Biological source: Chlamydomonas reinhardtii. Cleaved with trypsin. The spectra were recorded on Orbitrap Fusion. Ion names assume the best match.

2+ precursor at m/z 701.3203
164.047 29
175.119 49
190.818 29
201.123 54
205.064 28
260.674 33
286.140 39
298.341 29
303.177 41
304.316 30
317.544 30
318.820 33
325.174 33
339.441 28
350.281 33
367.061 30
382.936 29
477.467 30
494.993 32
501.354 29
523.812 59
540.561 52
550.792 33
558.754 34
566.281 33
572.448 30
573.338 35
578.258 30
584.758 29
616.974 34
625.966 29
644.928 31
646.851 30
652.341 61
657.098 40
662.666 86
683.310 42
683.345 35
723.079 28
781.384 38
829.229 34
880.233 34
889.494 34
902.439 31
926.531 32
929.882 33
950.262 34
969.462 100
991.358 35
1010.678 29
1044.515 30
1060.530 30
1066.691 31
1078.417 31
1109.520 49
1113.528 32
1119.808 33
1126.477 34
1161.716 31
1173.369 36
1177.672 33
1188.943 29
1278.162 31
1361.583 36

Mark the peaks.
  175.119 y1
  201.123 a2
  286.140 b3
  303.177 y2
  558.754 y9++
  578.258 y10-H2O++
  652.341 y5
  781.384 y6
  969.462 y8
  1109.520 y10-CH4SO

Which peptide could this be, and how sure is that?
{"VEGM(+15.99)STESYVQR": "99%"}

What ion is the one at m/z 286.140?
The peak at m/z 286.140 is the ion b3, which here means the first 3 residues (VEG), charge 1+.

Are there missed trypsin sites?
Missed cleavages: none.

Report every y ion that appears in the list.
y1, y2, y5, y6, y8 and y9.